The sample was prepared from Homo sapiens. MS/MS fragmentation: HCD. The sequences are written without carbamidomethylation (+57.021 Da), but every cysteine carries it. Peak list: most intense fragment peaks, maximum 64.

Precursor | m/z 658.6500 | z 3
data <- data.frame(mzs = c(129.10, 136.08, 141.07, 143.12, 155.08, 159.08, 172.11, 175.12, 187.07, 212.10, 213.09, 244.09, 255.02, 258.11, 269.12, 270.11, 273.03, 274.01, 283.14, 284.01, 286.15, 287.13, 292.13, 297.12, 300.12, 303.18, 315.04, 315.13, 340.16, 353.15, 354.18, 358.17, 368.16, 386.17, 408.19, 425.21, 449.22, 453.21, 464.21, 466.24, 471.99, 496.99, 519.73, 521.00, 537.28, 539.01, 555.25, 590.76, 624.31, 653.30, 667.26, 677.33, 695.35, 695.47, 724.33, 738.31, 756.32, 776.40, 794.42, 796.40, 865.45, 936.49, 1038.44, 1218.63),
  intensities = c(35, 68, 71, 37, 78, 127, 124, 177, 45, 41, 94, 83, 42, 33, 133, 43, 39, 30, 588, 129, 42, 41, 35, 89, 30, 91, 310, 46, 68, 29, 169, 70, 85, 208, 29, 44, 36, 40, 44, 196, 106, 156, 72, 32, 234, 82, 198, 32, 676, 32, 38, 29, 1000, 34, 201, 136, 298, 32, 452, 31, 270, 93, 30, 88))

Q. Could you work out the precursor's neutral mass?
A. Evaluating 3 × (m/z − 1.00728) gives 1972.928 Da.

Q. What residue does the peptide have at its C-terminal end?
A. It is arginine (R).

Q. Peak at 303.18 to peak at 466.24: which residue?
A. It works out to 163.06, which fits tyrosine (Y) (residue mass 163.06).

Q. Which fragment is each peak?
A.
175.12 y1 +R
303.18 y2 +Q
466.24 y3 +Y
537.28 y4 +A
624.31 y5 +S
695.35 y6 +A
794.42 y7 +V
865.45 y8 +A
936.49 y9 +A
1218.63 y12 +PGQ
187.07 b2 +N[Deamidated]A
244.09 b3 +G
315.13 b4 +A
386.17 b5 +A
756.32 b9
1038.44 b12 +PGQ
286.15 y2-NH3
449.22 y3-NH3
677.33 y6-H2O
776.40 y7-H2O
297.12 b4-H2O
368.16 b5-H2O
667.26 b8-H2O
738.31 b9-H2O
159.08 a2
287.13 a4
358.17 a5
155.08 PG internal
213.09 PD internal
283.14 PGQ internal
292.13 YQ internal
300.12 PDS internal
354.18 APGQ internal
425.21 PGQAA internal
136.08 Y immonium

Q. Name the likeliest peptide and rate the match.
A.
- N[Deamidated]AGAAPDSAPGQAAVASAYQR (very strong)

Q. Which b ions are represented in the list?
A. b2, b3, b4, b5, b9 and b12.

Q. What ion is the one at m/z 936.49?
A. m/z 936.49 = y9; the last 9 residues (AAVASAYQR), charge 1+.

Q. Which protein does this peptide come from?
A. Phenylethanolamine N-methyltransferase (PNMT, P11086), residues 9 to 29.

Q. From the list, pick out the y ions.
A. y1, y2, y3, y4, y5, y6, y7, y8, y9 and y12.